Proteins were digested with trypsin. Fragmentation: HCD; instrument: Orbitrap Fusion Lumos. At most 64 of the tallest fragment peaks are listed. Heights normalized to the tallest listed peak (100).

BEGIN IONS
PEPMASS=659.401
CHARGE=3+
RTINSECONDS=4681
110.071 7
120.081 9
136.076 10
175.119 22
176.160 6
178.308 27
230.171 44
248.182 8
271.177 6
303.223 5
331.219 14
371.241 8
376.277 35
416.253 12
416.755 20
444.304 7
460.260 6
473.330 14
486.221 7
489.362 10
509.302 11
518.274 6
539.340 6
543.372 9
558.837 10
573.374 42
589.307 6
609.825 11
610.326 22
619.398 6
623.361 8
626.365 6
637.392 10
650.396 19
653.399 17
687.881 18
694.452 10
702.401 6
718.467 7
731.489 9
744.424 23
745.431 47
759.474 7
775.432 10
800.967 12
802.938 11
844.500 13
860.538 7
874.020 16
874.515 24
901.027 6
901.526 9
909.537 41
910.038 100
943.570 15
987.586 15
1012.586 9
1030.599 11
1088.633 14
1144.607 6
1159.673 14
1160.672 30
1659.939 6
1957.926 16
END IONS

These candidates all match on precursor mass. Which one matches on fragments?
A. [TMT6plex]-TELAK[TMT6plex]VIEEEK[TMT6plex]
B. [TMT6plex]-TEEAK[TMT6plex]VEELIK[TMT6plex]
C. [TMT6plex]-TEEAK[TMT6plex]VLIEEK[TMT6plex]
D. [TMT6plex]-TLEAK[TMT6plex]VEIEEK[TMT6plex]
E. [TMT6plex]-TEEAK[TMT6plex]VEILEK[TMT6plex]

B

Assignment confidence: 0.99
Annotation:
376.277,y1
489.362,y2
731.489,y4
860.538,y5
694.452,y8^2+
331.219,b1
460.260,b2
589.307,b3
509.302,b5^2+
558.837,b6^2+
623.361,b7^2+
687.881,b8^2+
744.424,b9^2+
800.967,b10^2+
303.223,a1
653.399,prec-H2O^3+
230.171,tag ion